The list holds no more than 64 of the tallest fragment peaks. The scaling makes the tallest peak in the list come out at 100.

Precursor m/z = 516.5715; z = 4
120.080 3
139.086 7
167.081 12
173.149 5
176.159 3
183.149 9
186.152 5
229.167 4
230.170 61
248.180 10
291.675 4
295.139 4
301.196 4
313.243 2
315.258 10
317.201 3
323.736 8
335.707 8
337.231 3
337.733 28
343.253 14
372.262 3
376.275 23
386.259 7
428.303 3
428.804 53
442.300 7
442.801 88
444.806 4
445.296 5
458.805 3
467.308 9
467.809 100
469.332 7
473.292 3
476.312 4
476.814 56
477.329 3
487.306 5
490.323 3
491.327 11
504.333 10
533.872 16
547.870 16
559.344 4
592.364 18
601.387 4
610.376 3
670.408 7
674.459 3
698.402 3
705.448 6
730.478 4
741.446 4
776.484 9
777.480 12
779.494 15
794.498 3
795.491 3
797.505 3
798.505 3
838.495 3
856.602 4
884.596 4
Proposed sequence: [TMT6plex]-SK[TMT6plex]PIPIMPAS[Dehydrated]PQK[TMT6plex]
Confidence: fairly high, 90%
PTMs: a TMT 6/10/11-plex tag on the N-terminus, a TMT 6/10/11-plex tag on K2, dehydration on S10 and a TMT 6/10/11-plex tag on K13; Calculated monoisotopic mass: 2062.2581 Da; Matched intensity: 39%; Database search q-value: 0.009; From protein: Dynamin-1-like protein (DNM1L, O00429); Species: Homo sapiens; Neutral mass: 2062.257 Da; Order taken from the database: none
Assignments: 442.801: b4^2 | 230.170: cleaved tag | 337.733: b2^2 | 376.275: y1 | 547.870: b6^2 | 491.327: b5^2 | 504.333: y2 | 335.707: y4^2 | 670.408: y4 | 386.259: b3^2 | 487.306: y2-NH3 | 295.139: internal S[Dehydrated]PQ | 301.196: y3^2 | 741.446: y5 | 601.387: y3 | 884.596: b4 | 856.602: a4 | 838.495: y6 | 317.201: b1 | 674.459: b2

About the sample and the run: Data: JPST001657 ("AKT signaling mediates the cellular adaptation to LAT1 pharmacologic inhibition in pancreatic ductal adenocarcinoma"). Species of origin: Homo sapiens. The proteins underwent trypsin digestion. Acquisition instrument: Q Exactive.